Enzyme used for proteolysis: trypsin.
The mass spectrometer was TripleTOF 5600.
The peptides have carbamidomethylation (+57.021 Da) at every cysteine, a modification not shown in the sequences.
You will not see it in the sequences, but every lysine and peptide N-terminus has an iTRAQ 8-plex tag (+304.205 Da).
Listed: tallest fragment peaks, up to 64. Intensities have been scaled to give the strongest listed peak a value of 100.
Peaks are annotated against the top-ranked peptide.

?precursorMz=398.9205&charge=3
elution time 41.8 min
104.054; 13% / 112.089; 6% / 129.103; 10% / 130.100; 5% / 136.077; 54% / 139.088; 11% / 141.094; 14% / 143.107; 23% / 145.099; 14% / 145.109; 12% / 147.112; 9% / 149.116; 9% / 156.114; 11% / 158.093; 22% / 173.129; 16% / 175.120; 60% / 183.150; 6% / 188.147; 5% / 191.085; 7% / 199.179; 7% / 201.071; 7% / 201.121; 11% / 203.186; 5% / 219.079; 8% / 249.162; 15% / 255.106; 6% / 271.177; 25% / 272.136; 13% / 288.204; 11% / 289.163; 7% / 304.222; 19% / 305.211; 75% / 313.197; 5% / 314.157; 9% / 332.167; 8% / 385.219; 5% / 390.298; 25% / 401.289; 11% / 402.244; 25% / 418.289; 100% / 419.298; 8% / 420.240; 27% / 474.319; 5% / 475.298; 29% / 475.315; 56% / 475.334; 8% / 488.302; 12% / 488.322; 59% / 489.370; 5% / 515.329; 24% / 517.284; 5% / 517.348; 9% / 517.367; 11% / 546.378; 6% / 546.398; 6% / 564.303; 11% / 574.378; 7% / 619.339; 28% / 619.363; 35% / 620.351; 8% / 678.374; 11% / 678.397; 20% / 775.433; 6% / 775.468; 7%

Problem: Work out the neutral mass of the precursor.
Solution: First m/z − 1.00728, then × 3: 1193.740 Da.

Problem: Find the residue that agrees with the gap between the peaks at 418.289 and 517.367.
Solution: Between the peaks lies a gap of 99.078, matching valine (V), for which the residue mass is 99.068.

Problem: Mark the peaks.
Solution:
175.120: y1 +R
289.163: y2 +N
402.244: y3 +L
515.329: y4 +I
678.397: y5 +Y
418.289: b1 +L
517.367: b2 +V
158.093: y1-NH3
272.136: y2-NH3
385.219: y3-NH3
390.298: a1
489.370: a2
112.089: imm R-NH3
136.077: imm Y
305.211: cleaved tag

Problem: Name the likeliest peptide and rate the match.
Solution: LVYILNR (prob. 0.85); or IVYLLNR (prob. 0.05); or LVYLLNR (prob. 0.05)
I/L variants: identical fragment masses.

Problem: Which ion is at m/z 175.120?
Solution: m/z 175.120 is labelled y1, which refers to the last residue (R), charge 1+.

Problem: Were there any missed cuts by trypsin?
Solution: None.

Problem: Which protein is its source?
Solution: Splicing factor 3B subunit 3 (SF3B3, M3WBJ5), residues 140 to 146; the same sequence is also encoded elsewhere (other genes: 2).